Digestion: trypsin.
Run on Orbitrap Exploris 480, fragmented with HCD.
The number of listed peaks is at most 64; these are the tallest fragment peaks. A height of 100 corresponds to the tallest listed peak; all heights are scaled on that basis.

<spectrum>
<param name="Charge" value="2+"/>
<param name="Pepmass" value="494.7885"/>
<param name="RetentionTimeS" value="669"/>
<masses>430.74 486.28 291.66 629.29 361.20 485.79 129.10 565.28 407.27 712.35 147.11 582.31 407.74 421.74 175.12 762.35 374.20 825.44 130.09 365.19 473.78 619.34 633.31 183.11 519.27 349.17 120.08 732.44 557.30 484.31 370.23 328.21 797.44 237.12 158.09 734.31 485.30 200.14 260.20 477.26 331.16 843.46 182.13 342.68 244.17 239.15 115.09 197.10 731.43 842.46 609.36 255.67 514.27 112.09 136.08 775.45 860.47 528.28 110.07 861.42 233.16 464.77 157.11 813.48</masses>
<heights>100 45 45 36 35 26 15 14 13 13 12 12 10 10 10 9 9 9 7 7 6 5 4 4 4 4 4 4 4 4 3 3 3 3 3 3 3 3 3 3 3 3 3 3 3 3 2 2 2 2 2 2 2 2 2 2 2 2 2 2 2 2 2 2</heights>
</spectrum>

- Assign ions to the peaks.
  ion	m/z
y1	147.11
y2	260.20
y3	407.27
y5	619.34
y6	775.45
b3	370.23
b5	582.31
b5++	291.66
b6++	365.19
b7	842.46
b7++	421.74
y1-H2O	129.10
y1-NH3	130.09
b2-NH3	197.10
b5-NH3	565.28
b6-NH3	712.35
b7-NH3	825.44
precursor-H2O++	485.79
precursor-NH3++	486.28
R-NH3 immonium	112.09
F immonium	120.08

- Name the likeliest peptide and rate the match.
  GRRPDFLK [very high, 98%]